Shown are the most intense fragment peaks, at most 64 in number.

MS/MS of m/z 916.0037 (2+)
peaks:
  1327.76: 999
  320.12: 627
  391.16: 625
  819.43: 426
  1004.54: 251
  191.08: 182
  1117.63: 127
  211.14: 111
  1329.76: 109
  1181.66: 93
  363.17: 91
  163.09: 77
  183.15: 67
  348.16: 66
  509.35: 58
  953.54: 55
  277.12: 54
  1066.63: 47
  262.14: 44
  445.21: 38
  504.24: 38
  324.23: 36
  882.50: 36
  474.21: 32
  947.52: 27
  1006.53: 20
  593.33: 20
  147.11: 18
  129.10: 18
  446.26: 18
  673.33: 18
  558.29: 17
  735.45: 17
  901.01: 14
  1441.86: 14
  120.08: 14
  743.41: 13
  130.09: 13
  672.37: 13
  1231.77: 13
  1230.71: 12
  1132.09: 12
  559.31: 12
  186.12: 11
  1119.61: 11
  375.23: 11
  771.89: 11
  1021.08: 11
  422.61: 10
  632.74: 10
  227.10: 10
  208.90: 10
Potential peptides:
* (carb)-FEALPLIGKPEFALDK - 90%
Elemental formula: C87H135N19O24; Precursor mass error: +0.1 ppm; Share of listed intensity explained: 86%; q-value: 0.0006; From protein: Pyrimidodiazepine synthase-like (LOC113501099, A0A7E5WB72); Location: 178-193; Precursor neutral mass: 1829.993 Da; Order taken from the database: P10-E11
Labelled peaks: 1327.76 (y12); 320.12 (b2); 391.16 (b3); 819.43 (y7); 1004.54 (y9); 191.08 (b1); 1117.63 (y10); 211.14 (internal LP); 163.09 (a1); 183.15 (internal LP-CO); 348.16 (internal EFA); 509.35 (internal PLIGK); 277.12 (internal EF); 262.14 (y2); 445.21 (internal PEFA); 504.24 (b4); 324.23 (internal LPL); 947.52 (y8); 593.33 (y5); 147.11 (y1); 129.10 (y1-H2O); 446.26 (y4); 120.08 (imm. F); 130.09 (y1-NH3); 1230.71 (y11); 559.31 (y10^2); 186.12 (internal GK); 375.23 (y3); 227.10 (internal PE)

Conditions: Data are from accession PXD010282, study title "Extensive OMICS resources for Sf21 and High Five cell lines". Organisms in this study: Spodoptera frugiperda and Trichoplusia ni. Experimental condition: strain: High Five; material: cells; extract: tryptic peptides, high pH reversed-phase prefractionated; method: MaxQuant Andromeda peak list, HCD FTMS. Digestion enzyme: trypsin. Charge deconvolution was applied to those fragments whose charge was readable.